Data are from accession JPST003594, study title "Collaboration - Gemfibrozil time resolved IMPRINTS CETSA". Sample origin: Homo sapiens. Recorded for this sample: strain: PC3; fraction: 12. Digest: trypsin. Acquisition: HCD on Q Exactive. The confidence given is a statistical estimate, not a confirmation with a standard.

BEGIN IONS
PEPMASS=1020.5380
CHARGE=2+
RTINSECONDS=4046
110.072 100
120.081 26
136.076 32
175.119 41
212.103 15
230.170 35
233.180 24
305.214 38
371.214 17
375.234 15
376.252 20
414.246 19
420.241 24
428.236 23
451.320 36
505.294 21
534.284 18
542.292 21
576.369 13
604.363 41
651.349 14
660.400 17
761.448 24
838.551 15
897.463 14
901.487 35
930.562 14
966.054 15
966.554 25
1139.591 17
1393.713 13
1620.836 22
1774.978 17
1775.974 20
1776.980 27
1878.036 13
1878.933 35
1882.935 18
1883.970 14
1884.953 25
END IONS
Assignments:
175.119: y1 +R
375.234: y3 +IS
651.349: y5 +FE
901.487: y7 +HI
1393.713: y11
1620.836: y13 +NL
420.241: b1 +[+304.2071]-D
534.284: b2 +N
897.463: b5 +LSY
1139.591: b7 +IE
110.072: imm. H
120.081: imm. F
136.076: imm. Y
305.214: intact tag
Proposed sequence: [+304.2071]-DNLSYIEHIFEISR (99%)
Modified residues: a TMTpro tag on the N-terminus; Chemical formula: C86[13C]7H143N21[15N]2O28; Monoisotopic mass: 2039.0648 Da; Error: -1.7 ppm; Cleavages seen: 8 of 13; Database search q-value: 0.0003; Measured neutral mass: 2039.061 Da; Residues whose order the peaks leave open: S4-Y5, I6-E7, H8-I9, F10-E11, I12-S13